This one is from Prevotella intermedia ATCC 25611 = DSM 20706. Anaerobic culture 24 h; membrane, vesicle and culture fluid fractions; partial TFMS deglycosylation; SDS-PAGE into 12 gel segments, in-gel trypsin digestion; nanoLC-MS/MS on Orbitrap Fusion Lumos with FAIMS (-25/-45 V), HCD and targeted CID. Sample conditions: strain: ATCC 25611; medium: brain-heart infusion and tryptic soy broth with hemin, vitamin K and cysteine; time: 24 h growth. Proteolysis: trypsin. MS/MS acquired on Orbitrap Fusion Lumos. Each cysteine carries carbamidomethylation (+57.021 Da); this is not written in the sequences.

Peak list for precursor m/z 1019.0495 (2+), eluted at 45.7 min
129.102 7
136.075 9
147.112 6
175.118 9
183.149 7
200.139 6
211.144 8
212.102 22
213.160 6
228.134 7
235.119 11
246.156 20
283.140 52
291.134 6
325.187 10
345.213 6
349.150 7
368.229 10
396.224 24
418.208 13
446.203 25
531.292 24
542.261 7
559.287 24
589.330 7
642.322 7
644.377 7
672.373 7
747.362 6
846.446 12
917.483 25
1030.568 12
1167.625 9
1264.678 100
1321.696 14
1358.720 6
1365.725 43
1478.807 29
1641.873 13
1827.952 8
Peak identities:
  175.12 y1
  246.16 y2
  589.33 y5
  846.45 y7
  917.48 y8
  1030.57 y9
  1167.63 y10
  1264.68 y11
  1365.73 y12
  1478.81 y13
  1641.87 y14
  211.14 b2
  325.19 b3
  396.22 b4
  559.29 b5
  672.37 b6
  542.26 b5-NH3
  183.15 a2
  368.23 a4
  531.29 a5
  644.38 a6
  212.10 PN internal
  235.12 PH internal
  283.14 PNA internal
  349.15 NAY internal
  446.20 PNAY internal
  136.08 immonium Y
Best hit: LPNAYITPHIAWATLEAR
Estimated confidence: secure
Close rivals: none close
Modified residues: none
Formula: C95H145N25O25
Precursor error: +0.0 ppm
Matched intensity: 84%
Backbone bonds with an ion: 13 of 17
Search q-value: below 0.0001
Order taken from the database: L1-P2, W12-A13, T14-E16